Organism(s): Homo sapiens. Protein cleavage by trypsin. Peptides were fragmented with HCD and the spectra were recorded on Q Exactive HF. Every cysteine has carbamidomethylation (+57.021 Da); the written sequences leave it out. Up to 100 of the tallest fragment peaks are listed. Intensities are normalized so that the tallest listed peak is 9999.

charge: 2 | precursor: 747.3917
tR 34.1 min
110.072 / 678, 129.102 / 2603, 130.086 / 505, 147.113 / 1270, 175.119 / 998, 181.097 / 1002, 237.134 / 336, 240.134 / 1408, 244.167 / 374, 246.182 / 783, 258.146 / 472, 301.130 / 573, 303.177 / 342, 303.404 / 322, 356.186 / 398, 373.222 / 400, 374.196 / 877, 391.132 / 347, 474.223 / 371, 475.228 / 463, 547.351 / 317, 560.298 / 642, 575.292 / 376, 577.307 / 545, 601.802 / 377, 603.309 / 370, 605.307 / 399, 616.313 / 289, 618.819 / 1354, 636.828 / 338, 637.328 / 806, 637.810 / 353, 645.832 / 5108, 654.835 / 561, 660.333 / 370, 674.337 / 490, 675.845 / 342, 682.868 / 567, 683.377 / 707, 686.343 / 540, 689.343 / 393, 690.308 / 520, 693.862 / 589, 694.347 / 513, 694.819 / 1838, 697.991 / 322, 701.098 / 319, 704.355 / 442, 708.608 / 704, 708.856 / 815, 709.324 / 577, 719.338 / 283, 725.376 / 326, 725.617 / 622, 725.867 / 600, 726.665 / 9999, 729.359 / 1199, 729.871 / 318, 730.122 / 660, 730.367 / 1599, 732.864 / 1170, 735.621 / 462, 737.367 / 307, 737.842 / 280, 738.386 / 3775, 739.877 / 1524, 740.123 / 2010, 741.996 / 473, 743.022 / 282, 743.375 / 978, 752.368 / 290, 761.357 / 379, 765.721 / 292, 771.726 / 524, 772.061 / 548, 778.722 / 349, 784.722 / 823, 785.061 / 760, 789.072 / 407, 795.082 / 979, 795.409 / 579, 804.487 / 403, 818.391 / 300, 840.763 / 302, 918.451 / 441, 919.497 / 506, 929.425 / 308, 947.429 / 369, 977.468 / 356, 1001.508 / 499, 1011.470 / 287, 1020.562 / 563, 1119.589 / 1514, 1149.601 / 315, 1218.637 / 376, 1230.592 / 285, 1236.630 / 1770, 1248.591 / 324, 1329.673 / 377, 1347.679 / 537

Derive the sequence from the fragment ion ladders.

With m/z 747.3917 and charge 2+, the precursor has a neutral mass of 1492.769 Da.

y series read C-terminus first; origin at water plus a proton (19.018):
y1 147.113: +128.095 = K
y2 246.182: +99.069 = V
y 547.351: +301.169 = an unresolved gap
y 804.487: +257.136 = perhaps A + W, or E + K, or R + T (order unknown)
y 919.497: +115.010 = D
y 1020.562: +101.065 = T
y 1149.601: +129.039 = E
y 1236.630: +87.029 = S
Whole peptide (MH+) minus the last y ion: 257.15 = perhaps E + K, or R + T (order unknown)

The b ions, taken from the N-terminus, build up from a proton (1.007):
b2 258.146: +257.139 = perhaps E + K, or R + T (order unknown)
b4 474.223: +216.077 = perhaps D + T, or E + S (order unknown)
b 818.391: +344.168 = an unresolved gap
b 947.429: +129.038 = E
b 1248.591: +301.162 = an unresolved gap
b 1347.679: +99.088 = V
(MH+ - H2O) less the final b ion: 128.09 = K

The complement of y 804.487 lies 128.09 from b 818.391: K

From these steps alone: [gap 257.139]SETDKE[gap 301.162]VK.

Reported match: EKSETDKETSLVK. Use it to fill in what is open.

EK weighs 257.138, for the gap of 257.139.
TSL weighs 301.164, for the gap of 301.162.
Peptide mass: 1492.762 Da (calculated).

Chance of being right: 99%
Matched peaks:
129.102 y1-H2O+
130.086 y1-NH3+
147.113 y1+
240.134 b2-H2O+
246.182 y2+
258.146 b2+
474.223 b4+
547.351 y5+
618.819 y11++
674.337 b12++
682.868 y12++
738.386 prec-H2O++
804.487 y7+
818.391 b7+
919.497 y8+
929.425 b8-H2O+
947.429 b8+
1020.562 y9+
1149.601 y10+
1218.637 y11-H2O+
1230.592 b11-H2O+
1236.630 y11+
1248.591 b11+
1329.673 b12-H2O+
1347.679 b12+